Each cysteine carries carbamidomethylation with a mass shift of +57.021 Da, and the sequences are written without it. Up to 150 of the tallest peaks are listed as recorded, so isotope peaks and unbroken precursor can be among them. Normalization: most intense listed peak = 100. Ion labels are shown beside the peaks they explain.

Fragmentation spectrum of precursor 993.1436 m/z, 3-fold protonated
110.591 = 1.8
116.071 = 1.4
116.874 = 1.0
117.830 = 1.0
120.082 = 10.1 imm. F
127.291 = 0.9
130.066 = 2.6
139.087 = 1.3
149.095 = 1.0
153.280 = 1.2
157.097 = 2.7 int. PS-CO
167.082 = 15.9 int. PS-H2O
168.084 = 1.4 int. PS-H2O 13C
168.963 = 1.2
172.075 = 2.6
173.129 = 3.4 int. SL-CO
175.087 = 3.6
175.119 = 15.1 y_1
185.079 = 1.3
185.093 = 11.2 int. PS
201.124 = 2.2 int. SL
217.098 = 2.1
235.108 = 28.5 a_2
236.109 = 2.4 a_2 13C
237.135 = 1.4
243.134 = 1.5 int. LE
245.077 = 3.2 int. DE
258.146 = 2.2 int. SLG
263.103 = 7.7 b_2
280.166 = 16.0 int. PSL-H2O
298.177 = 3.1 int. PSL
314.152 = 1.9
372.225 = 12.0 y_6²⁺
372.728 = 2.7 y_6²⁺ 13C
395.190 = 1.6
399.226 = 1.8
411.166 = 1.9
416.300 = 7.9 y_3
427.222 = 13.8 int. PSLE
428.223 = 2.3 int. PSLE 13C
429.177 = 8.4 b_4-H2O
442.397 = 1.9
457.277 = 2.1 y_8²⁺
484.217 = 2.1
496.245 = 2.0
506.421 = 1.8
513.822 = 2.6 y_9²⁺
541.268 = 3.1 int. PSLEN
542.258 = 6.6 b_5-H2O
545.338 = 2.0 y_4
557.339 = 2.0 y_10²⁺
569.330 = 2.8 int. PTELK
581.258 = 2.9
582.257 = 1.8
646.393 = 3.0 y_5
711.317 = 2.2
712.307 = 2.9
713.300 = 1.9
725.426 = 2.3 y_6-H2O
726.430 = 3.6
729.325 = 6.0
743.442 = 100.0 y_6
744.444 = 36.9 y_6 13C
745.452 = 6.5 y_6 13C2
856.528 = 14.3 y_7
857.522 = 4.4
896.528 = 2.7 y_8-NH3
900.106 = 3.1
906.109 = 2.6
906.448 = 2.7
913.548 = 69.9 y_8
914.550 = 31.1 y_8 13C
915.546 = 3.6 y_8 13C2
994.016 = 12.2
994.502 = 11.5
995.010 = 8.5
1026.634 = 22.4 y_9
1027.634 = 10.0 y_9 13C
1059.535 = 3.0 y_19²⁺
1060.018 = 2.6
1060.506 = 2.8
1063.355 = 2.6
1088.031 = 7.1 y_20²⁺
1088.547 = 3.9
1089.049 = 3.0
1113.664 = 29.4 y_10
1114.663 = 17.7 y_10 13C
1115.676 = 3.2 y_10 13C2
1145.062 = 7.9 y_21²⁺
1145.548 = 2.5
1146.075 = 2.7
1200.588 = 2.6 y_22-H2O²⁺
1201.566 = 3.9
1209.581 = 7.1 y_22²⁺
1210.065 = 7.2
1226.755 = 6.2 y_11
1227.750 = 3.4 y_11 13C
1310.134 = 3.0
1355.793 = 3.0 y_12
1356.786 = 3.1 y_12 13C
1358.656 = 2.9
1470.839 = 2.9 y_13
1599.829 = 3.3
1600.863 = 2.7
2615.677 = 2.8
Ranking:
1. DFPSLENGMGTNDEDELSLGLPTELKR (confidence 99%)
Molecular formula: C126H201N33O48S; Precursor mass error: +2.3 ppm; Explained intensity: 80%; Bonds covered: 17 of 26; Protein: Reticulophagy regulator 1 (RETREG1, Q9H6L5); Position in protein: 349-375; Organism: Homo sapiens; Neutral mass: 2976.409 Da; Residues whose order the peaks leave open: D1-F2, P3-L5, M9-E14, L25-K26

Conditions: Species: Homo sapiens. The fragmentation method was HCD.